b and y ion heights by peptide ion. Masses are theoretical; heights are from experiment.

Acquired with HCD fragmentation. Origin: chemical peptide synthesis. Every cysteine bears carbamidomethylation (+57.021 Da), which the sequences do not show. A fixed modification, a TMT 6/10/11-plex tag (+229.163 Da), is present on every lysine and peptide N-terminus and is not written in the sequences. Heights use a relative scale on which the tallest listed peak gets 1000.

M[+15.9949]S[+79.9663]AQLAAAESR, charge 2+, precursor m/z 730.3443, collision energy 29
262.151 -> 1000 [y2]
916.485 -> 890 [y9]
175.119 -> 380 [y1]
604.305 -> 290 [y6]
717.389 -> 290 [y7]
377.206 -> 280 [b1]
533.268 -> 280 [y5]
845.448 -> 190 [y8]
462.231 -> 170 [y4]
544.204 -> 170 [b2]
856.384 -> 130 [b5]
391.194 -> 90 [y3]
743.300 -> 90 [b4]

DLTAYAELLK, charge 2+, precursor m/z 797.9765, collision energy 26
376.276 -> 1000 [y1]
630.366 -> 580 [b4]
345.197 -> 550 [b1]
802.524 -> 540 [y5]
793.429 -> 520 [b5]
489.360 -> 490 [y2]
458.281 -> 480 [b2]
559.329 -> 480 [b3]
602.444 -> 480 [y3]
965.587 -> 480 [y6]
993.509 -> 460 [b7]
731.486 -> 390 [y4]
1036.624 -> 390 [y7]
1106.593 -> 380 [b8]
864.466 -> 370 [b6]
1137.672 -> 360 [y8]
1219.677 -> 360 [b9]
1250.756 -> 220 [y9]

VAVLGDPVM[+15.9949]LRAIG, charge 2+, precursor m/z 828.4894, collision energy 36
784.477 -> 1000 [b6]
400.276 -> 436 [b2]
499.344 -> 423 [b3]
329.239 -> 410 [b1]
872.502 -> 282 [y8]
612.428 -> 192 [b4]
669.450 -> 64 [b5]
529.346 -> 38 [y5]
416.262 -> 26 [y4]
1157.635 -> 26 [y11]
1327.740 -> 26 [y13]
698.913 -> 13 [b11++]
790.973 -> 13 [b13++]
881.529 -> 13 [b7]
1044.551 -> 13 [y10]

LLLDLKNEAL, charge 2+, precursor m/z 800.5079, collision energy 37
684.449 -> 1000 [b4]
699.442 -> 930 [b8++]
916.567 -> 850 [y6]
456.338 -> 720 [b2]
734.961 -> 710 [b9++]
343.254 -> 650 [b1]
1031.593 -> 620 [y7]
1144.677 -> 600 [y8]
1257.762 -> 540 [y9]
569.422 -> 340 [b3]
634.921 -> 250 [b7++]
577.899 -> 220 [b6++]
797.533 -> 220 [b5]
803.482 -> 200 [y5]

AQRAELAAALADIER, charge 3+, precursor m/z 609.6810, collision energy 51
175.119 -> 1000 [y1]
417.246 -> 340 [y3]
520.806 -> 310 [b8++]
393.227 -> 220 [b5++]
485.288 -> 220 [b7++]
301.207 -> 200 [b1]
556.325 -> 200 [b9++]
429.266 -> 140 [b2]
293.187 -> 90 [b3++]
449.769 -> 90 [b6++]
304.162 -> 70 [y2]
603.310 -> 70 [y5]
532.273 -> 50 [y4]
716.394 -> 50 [y6]
785.447 -> 50 [b5]
787.431 -> 40 [y7]
858.468 -> 40 [y8]
929.505 -> 40 [y9]
1040.605 -> 40 [b8]
1111.642 -> 30 [b9]
585.367 -> 20 [b3]
612.867 -> 20 [b10++]
705.899 -> 20 [b12++]
969.568 -> 20 [b7]
1042.589 -> 20 [y10]

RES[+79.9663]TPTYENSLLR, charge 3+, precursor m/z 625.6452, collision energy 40
175.119 -> 1000 [y1]
602.362 -> 490 [y5]
731.405 -> 320 [y6]
1092.568 -> 310 [y9]
258.161 -> 280 [b2++]
193.639 -> 270 [b1++]
894.468 -> 270 [y7]
288.203 -> 220 [y2]
488.319 -> 200 [y4]
995.516 -> 200 [y8]
244.663 -> 130 [y4++]
301.685 -> 120 [y5++]
386.271 -> 110 [b1]
401.287 -> 100 [y3]
341.660 -> 80 [b3++]
515.314 -> 70 [b2]
597.312 -> 50 [y10++]
1193.616 -> 40 [y10]
546.788 -> 30 [y9++]
637.287 -> 30 [b8++]

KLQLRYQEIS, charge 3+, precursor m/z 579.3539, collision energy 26
759.464 -> 1000 [b8++]
816.006 -> 333 [b9++]
106.050 -> 250 [y1]
219.134 -> 208 [y2]
294.218 -> 208 [b1++]
414.789 -> 208 [b3++]
350.760 -> 167 [b2++]
549.382 -> 125 [b5++]
630.913 -> 125 [b6++]
694.943 -> 125 [b7++]
471.331 -> 83 [b4++]
908.484 -> 42 [y7]
1149.626 -> 42 [y9]